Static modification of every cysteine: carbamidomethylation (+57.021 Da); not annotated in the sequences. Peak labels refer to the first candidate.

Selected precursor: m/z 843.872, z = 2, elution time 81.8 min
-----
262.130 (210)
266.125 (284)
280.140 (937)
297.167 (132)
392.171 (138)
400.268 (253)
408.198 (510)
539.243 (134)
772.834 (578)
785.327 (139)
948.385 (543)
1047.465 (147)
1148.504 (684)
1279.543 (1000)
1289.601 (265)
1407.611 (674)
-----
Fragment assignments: 392.171: y3, 785.327: y6, 948.385: y7, 1047.465: y8, 1148.504: y9, 1279.543: y10, 1407.611: y11, 772.834: y12++, 280.140: b3, 408.198: b4, 539.243: b5, 262.130: b3-H2O, 266.125: internal-HQ
First choice: AAHQMTVYTYEGCR (confident)
PTMs: only the fixed ones | Monoisotopic mass: 1685.7290 Da | Share of listed intensity explained: 90% | Bond coverage: 8 of 13 | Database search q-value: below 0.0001 | Protein's organism: Pseudomonas putida

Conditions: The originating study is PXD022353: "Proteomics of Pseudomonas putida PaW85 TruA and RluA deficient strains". The material is from Pseudomonas putida KT2440. Conditions of this sample: strain: PaW85 (KT2440 isogenic); material: whole cells; genotype: wild type; medium: M9 glucose + casamino acids; time: mid-log phase. Digestion protease: trypsin. Tandem mass spectra were obtained on LTQ Orbitrap XL.